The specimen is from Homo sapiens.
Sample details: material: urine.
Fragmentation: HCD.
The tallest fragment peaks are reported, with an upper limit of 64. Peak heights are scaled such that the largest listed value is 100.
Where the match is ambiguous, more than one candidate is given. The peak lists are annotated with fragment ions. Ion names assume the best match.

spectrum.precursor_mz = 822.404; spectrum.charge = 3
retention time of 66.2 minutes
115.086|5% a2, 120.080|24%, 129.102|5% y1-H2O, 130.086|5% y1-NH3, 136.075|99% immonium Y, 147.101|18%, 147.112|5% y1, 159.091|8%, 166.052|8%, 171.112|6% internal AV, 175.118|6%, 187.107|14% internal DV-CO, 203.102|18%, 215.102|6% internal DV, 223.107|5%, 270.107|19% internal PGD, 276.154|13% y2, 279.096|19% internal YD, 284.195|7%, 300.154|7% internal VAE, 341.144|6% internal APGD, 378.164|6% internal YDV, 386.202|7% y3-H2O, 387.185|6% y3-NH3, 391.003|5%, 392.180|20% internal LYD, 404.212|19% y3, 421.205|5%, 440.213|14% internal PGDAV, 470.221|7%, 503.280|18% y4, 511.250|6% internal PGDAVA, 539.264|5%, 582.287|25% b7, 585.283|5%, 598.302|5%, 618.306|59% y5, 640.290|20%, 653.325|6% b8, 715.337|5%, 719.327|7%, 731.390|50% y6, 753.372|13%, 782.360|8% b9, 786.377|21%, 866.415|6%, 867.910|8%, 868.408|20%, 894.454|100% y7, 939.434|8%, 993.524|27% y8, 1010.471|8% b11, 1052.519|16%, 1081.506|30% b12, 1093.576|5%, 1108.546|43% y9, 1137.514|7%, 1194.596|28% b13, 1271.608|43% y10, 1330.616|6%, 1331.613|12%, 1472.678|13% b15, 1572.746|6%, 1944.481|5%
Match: AAPGDAVAEIDALYDVYLDVQEK [99%]
PTMs: none; Formula: C110H169N25O39; Monoisotopic mass: 2464.2010 Da; Matched intensity: 72%; Backbone bonds with an ion: 15 of 22; Source protein: Deoxyribonuclease-1 (DNASE1, P24855); Protein's organism: Homo sapiens; Neutral mass: 2464.190 Da; Order not fixed by the main ion series: A1-V7, I10-D11